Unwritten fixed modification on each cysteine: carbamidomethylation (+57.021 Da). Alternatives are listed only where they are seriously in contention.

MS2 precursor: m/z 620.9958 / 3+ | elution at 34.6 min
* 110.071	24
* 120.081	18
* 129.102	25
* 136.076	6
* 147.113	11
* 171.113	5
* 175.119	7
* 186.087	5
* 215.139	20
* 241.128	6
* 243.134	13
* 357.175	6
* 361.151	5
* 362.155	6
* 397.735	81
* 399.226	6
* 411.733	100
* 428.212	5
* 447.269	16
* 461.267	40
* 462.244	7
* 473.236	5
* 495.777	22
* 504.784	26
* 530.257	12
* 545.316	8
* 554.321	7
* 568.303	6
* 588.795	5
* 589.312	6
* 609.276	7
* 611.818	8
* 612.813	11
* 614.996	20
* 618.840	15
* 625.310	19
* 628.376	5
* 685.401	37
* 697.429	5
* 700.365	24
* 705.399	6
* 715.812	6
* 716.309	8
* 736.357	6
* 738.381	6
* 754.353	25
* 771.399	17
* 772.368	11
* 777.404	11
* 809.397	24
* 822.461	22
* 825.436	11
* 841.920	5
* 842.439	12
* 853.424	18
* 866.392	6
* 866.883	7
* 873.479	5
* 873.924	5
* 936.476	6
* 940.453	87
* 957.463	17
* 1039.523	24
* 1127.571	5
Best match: SSRLLAGHVSVEYWTR
P(correct): 99%
Mods: none
Molecular formula: C83H129N25O24
Calculated mass: 1859.9642 Da
Precursor mass error: +0.7 ppm
Explained intensity: 54%
Backbone bonds with an ion: 9 of 15
Annotation:
175.119	y1
462.244	y3
625.310	y4
754.353	y5
853.424	y6
940.453	y7
1039.523	y8
588.795	y9²⁺
628.376	b6
685.401	b7
822.461	b8
411.733	b8²⁺
461.267	b9²⁺
504.784	b10²⁺
554.321	b11²⁺
618.840	b12²⁺
700.365	b13²⁺
495.777	b10-H2O²⁺
545.316	b11-H2O²⁺
614.996	prec-H2O³⁺
110.071	immonium H
136.076	immonium Y

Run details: Sample details: run type: standard. The spectra were recorded with HCD fragmentation. These are synthetic peptides, not a digest.